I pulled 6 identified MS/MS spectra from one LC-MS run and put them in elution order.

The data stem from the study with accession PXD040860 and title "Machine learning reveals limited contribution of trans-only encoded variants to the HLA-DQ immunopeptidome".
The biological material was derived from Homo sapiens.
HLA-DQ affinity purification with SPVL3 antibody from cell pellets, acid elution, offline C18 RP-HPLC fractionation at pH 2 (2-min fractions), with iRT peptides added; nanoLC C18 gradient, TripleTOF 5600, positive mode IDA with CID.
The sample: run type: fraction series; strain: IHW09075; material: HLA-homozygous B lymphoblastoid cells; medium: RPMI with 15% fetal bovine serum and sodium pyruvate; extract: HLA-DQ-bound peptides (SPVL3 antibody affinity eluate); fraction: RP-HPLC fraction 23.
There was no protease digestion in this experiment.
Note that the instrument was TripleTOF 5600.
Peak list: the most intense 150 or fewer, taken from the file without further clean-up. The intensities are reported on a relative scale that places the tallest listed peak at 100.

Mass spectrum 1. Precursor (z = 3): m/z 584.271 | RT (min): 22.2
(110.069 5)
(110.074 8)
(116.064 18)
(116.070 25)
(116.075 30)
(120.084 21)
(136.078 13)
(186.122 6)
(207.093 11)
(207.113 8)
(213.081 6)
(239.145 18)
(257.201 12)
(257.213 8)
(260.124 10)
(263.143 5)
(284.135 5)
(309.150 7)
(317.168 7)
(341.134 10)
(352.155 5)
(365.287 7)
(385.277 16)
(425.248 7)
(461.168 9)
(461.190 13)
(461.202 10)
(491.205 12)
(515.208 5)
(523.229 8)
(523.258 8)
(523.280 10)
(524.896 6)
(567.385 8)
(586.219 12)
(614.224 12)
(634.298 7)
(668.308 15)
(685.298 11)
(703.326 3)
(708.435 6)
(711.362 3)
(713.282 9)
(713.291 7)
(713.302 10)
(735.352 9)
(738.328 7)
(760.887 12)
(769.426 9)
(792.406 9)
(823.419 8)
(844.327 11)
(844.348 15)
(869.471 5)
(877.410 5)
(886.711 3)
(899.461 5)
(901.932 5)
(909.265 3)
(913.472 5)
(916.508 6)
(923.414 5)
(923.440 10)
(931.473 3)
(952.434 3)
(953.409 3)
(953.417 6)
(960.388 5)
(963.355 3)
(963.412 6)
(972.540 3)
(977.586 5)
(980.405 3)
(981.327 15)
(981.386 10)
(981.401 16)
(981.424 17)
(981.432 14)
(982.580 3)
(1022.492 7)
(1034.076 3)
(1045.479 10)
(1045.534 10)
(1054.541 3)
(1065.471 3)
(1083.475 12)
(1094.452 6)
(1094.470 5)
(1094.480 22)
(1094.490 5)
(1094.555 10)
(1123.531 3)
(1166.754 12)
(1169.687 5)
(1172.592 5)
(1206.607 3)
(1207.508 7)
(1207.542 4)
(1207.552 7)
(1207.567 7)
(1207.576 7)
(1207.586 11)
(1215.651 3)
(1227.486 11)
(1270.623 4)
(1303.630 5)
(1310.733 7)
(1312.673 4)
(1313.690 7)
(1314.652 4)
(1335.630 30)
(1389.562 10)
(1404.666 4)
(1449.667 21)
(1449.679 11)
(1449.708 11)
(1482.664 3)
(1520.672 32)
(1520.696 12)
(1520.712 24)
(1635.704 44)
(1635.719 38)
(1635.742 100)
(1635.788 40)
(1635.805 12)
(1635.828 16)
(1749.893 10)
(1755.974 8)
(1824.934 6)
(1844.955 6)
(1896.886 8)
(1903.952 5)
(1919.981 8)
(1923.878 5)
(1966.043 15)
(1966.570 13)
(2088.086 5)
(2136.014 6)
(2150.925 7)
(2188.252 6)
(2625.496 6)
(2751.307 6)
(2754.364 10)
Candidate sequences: {"MTEDHVMHLLQNADP": 0.99}
Modified residues: none
Chemical formula: C73H115N21O25S2
Calculated monoisotopic mass: 1749.7814 Da
Fragment matches: 110.07 [imm(H)]; 116.07 [y1]; 213.08 [y2-H2O]; 491.21 [b8²⁺]; 614.22 [b5]; 668.31 [b11²⁺]; 685.30 [a6]; 713.29 [b6]; 844.33 [b7]; 963.36 [b8-H2O]; 981.39 [b8]; 1094.48 [b9]; 1207.57 [b10]; 1335.63 [b11]; 1449.67 [b12]; 1520.70 [b13]; 1635.72 [b14]

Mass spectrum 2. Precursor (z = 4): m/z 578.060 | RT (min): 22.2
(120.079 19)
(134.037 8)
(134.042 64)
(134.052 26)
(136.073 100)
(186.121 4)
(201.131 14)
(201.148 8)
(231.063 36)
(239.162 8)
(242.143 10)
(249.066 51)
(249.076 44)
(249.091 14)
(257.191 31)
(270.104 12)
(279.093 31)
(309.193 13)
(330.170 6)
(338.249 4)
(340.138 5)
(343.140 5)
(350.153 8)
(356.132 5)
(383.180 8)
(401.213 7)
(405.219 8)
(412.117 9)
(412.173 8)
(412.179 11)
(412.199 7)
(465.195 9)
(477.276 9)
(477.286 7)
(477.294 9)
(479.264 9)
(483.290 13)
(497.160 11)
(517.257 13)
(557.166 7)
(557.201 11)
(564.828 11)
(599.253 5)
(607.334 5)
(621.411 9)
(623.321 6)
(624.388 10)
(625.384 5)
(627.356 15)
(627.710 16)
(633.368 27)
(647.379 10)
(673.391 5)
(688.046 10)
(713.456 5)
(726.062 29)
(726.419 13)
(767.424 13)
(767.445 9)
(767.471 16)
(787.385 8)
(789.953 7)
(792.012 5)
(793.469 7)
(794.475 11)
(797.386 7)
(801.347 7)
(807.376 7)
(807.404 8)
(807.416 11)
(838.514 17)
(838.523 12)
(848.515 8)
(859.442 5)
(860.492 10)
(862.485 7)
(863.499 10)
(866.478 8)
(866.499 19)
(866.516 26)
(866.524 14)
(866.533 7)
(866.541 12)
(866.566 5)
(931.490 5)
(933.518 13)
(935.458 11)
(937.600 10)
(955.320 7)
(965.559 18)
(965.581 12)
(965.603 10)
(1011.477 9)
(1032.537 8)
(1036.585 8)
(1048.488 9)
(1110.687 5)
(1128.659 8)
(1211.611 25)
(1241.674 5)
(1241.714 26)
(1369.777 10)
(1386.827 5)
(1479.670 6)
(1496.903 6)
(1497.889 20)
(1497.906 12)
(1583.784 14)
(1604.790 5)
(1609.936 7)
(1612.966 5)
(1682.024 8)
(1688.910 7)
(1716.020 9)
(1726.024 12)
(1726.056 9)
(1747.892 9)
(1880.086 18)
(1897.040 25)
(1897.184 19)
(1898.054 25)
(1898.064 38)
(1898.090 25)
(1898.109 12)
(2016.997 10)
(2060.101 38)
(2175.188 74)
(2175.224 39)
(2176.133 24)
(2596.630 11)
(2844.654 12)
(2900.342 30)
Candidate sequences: {"GPQEKKVVVYLQKLDTAYDD": 0.99}
Modified residues: none
Chemical formula: C104H165N25O34
Calculated monoisotopic mass: 2308.1951 Da
Fragment matches: 134.04 [y1]; 136.07 [imm(Y)]; 231.06 [y2-H2O]; 249.08 [y2]; 330.17 [int. LDT]; 405.22 [int. YLQ]; 412.18 [b4]; 483.29 [b9²⁺]; 564.83 [b10²⁺]; 633.37 [b17³⁺]; 726.06 [b19³⁺]; 767.45 [b7]; 838.51 [a8]; 848.52 [b8-H2O]; 863.50 [b15²⁺]; 866.52 [b8]; 965.58 [b9]; 1128.66 [b10]; 1241.71 [b11]; 1369.78 [b12]; 1497.89 [b13]; 1726.02 [b15]; 1880.09 [b17-H2O]; 1898.06 [b17]; 2176.13 [b19]

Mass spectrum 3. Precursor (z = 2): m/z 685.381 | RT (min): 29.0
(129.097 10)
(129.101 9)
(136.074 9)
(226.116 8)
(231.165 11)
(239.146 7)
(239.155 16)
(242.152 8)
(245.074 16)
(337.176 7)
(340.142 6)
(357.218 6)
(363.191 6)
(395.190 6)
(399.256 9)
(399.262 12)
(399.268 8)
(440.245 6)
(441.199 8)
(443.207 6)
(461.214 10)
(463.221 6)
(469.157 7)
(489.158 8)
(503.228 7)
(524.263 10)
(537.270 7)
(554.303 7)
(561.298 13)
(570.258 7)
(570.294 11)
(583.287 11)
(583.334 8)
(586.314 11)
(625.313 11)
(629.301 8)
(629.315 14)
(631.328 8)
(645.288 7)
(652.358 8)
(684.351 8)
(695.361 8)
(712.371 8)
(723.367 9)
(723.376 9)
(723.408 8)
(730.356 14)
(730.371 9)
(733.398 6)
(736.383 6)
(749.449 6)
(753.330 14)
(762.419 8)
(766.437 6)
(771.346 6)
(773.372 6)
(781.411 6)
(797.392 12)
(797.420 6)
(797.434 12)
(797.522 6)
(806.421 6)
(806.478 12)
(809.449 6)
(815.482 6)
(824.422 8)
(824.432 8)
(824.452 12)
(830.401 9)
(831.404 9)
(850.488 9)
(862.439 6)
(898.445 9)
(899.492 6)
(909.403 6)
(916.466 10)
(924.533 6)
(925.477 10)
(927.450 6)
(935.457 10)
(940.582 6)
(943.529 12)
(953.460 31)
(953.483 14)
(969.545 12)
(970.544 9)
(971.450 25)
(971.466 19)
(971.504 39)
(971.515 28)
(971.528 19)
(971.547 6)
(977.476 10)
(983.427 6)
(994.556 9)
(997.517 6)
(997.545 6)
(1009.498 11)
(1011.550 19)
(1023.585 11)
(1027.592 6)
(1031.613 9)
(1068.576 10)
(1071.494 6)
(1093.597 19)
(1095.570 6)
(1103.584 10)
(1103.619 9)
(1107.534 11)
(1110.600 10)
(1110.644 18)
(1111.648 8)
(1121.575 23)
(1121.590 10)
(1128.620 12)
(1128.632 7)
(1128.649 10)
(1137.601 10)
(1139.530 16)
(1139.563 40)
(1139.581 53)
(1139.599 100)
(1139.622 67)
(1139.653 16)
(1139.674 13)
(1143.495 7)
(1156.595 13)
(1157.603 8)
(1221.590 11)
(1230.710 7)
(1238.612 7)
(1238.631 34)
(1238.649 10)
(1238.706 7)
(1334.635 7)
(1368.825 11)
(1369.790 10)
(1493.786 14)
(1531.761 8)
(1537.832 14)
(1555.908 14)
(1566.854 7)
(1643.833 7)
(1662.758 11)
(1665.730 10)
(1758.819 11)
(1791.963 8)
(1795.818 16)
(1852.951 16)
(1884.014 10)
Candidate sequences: {"GALTSGVHTFPAVL": 0.99}
Modified residues: none
Chemical formula: C63H100N16O18
Calculated monoisotopic mass: 1368.7402 Da
Fragment matches: 231.17 [y2]; 242.15 [b3]; 399.26 [y4]; 561.30 [b12-H2O²⁺]; 570.29 [b12²⁺]; 586.31 [b7]; 723.38 [b8]; 766.44 [y7-H2O]; 806.42 [b9-H2O]; 824.42 [b9]; 953.48 [b10-H2O]; 971.50 [b10]; 1027.59 [y10]; 1068.58 [b11]; 1110.60 [y11-H2O]; 1121.58 [b12-H2O]; 1128.62 [y11]; 1139.58 [b12]; 1238.65 [b13]

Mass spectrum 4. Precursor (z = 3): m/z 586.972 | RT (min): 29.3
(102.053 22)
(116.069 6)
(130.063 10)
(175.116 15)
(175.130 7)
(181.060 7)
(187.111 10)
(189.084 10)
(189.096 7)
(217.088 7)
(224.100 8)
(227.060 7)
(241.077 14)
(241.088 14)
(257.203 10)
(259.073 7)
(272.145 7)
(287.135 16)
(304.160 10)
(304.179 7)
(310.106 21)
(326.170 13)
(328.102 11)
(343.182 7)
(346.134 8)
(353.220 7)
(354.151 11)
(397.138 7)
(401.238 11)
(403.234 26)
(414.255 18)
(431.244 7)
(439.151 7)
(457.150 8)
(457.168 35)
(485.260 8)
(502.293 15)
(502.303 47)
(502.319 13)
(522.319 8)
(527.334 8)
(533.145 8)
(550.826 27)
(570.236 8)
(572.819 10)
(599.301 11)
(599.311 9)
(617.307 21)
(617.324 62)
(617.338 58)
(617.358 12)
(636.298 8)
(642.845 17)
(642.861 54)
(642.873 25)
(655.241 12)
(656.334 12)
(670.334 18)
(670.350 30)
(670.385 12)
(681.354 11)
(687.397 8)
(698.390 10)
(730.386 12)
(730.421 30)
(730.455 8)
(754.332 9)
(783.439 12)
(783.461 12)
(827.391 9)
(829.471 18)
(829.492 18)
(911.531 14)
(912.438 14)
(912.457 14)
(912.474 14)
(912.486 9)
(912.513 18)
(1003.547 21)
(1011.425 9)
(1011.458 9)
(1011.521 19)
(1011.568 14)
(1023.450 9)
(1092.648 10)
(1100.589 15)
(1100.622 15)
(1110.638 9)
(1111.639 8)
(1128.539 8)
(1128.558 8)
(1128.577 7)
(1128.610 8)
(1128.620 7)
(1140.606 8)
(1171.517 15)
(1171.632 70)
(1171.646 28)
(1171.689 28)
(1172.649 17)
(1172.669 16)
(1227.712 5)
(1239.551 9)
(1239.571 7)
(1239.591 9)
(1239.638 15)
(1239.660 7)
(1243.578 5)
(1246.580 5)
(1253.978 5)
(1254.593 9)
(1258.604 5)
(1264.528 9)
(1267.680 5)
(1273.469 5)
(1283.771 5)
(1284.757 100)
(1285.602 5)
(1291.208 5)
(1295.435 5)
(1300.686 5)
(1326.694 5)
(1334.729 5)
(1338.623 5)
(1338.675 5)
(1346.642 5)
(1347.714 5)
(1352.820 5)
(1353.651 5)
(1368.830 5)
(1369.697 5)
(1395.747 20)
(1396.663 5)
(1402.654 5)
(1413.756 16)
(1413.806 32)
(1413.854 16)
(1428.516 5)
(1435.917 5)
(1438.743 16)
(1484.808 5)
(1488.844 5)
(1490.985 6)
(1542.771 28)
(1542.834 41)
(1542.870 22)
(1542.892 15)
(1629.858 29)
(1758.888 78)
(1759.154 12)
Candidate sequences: {"ESEELADRVLDVVER": 0.99}
Modified residues: none
Chemical formula: C73H123N21O29
Calculated monoisotopic mass: 1757.8796 Da
Fragment matches: 102.05 [a1]; 175.12 [y1]; 189.08 [a2]; 217.09 [b2]; 287.14 [y2-NH3]; 304.16 [y2]; 328.10 [b3-H2O]; 346.13 [b3]; 403.23 [y3]; 457.17 [b4-H2O]; 485.26 [y4-NH3]; 502.30 [y4]; 550.83 [y9²⁺]; 570.24 [b5-H2O]; 599.31 [y5-H2O]; 617.32 [y5]; 642.87 [y11²⁺]; 670.33 [b12-NH3²⁺]; 698.39 [y12-H2O²⁺]; 730.42 [y6]; 829.47 [y7]; 912.44 [b8-H2O]; 1011.46 [b9-H2O]; 1100.62 [y9]; 1171.65 [y10]; 1172.65 [y10 13C]; 1172.67 [y10 13C]; 1239.59 [b11-H2O]; 1267.68 [y11-NH3]; 1284.76 [y11]; 1338.68 [b12-H2O]; 1395.75 [y12-H2O]; 1413.76 [y12]; 1438.74 [b13-NH3]; 1542.83 [y13]; 1629.86 [y14]; 1758.89 [p]

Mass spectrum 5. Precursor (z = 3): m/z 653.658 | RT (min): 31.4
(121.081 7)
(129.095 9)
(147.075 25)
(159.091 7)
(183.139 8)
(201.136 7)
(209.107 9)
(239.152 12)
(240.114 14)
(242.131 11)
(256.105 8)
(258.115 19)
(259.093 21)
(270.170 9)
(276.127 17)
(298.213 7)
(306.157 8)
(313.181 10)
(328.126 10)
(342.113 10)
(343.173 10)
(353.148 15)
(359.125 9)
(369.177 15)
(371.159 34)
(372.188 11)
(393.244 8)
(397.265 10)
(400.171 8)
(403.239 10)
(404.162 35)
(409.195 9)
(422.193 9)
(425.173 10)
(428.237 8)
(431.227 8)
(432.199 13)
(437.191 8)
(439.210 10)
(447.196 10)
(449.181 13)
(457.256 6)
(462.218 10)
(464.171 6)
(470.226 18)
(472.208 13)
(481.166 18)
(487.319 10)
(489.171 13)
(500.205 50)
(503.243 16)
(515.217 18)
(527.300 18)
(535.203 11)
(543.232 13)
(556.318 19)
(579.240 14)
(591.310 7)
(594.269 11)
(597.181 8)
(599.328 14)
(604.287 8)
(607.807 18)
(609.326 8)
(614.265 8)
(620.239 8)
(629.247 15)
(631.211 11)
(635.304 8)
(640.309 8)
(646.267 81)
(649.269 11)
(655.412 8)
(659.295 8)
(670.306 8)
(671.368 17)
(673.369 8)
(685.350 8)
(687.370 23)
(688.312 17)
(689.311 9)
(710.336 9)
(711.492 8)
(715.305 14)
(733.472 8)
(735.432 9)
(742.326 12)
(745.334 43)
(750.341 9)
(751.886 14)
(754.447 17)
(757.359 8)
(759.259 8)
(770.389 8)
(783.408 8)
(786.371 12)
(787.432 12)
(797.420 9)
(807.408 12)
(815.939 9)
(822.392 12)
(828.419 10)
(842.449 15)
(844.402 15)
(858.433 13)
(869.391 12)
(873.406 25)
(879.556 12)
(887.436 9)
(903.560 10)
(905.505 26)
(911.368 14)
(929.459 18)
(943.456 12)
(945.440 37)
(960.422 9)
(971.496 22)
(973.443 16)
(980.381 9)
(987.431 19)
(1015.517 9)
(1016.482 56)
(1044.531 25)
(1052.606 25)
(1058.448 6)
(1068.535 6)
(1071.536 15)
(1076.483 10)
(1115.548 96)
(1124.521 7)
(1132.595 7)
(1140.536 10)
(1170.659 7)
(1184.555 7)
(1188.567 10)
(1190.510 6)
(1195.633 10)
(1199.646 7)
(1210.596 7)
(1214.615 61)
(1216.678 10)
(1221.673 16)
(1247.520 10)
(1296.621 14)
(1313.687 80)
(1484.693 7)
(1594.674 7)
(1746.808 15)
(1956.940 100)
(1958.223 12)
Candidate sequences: {"GDLQETTVVTGLGPDTQDL": 0.90}
Modified residues: none
Chemical formula: C82H135N21O34
Calculated monoisotopic mass: 1957.9480 Da
Fragment matches: 543.23 [b5]; 670.31 [y6-H2O]; 688.31 [y6]; 689.31 [y6 13C]; 745.33 [b7]; 844.40 [b8]; 858.43 [y8]; 943.46 [b9]; 1016.48 [y10]; 1044.53 [b10]; 1115.55 [y11]; 1214.62 [b12]

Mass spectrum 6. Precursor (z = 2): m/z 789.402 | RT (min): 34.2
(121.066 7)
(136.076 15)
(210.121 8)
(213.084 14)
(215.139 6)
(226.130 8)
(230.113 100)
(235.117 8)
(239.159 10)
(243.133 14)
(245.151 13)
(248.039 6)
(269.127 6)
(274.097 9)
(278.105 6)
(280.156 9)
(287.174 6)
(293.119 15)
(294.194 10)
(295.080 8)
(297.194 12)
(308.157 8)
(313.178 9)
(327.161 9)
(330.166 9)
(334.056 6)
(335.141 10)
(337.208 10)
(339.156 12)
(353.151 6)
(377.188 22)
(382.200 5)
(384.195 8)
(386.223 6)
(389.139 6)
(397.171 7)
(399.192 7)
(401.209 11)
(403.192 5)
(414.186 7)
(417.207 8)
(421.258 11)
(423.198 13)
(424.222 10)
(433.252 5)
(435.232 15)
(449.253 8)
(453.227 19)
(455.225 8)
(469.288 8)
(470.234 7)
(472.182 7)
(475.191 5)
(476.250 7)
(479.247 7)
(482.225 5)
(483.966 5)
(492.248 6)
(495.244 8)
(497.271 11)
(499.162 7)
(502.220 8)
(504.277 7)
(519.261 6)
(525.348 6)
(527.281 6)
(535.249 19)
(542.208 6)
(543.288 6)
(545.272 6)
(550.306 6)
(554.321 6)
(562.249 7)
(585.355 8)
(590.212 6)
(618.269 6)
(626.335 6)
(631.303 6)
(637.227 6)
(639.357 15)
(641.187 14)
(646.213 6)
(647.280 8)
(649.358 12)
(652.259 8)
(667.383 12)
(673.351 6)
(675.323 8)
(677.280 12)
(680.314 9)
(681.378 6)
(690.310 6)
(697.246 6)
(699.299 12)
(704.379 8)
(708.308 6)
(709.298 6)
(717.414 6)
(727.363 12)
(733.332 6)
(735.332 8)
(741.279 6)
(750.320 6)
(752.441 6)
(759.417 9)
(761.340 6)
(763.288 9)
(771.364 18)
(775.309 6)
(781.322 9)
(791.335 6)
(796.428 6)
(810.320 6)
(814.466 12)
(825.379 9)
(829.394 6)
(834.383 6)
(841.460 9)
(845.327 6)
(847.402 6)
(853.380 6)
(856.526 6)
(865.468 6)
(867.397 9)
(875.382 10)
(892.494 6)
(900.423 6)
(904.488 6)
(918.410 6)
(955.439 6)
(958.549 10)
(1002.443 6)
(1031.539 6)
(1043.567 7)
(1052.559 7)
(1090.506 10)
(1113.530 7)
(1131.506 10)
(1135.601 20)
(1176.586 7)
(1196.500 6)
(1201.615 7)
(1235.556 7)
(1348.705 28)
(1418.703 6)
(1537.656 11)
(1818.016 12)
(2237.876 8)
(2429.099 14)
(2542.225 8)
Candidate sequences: {"IEYEPGTGALAVFPN": 0.99}
Modified residues: none
Chemical formula: C73H108N16O23
Calculated monoisotopic mass: 1576.7773 Da
Fragment matches: 136.08 [imm(Y)]; 213.08 [y2-NH3]; 215.14 [a2]; 230.11 [y2]; 243.13 [b2]; 377.19 [y3]; 384.20 [int. PGTGA]; 476.25 [y4]; 497.27 [int. PGTGAL]; 535.25 [b4]; 829.39 [b8-H2O]; 847.40 [b8]; 900.42 [b9-H2O]; 918.41 [b9]; 1031.54 [b10]; 1043.57 [y11]; 1201.62 [b12]; 1348.71 [b13]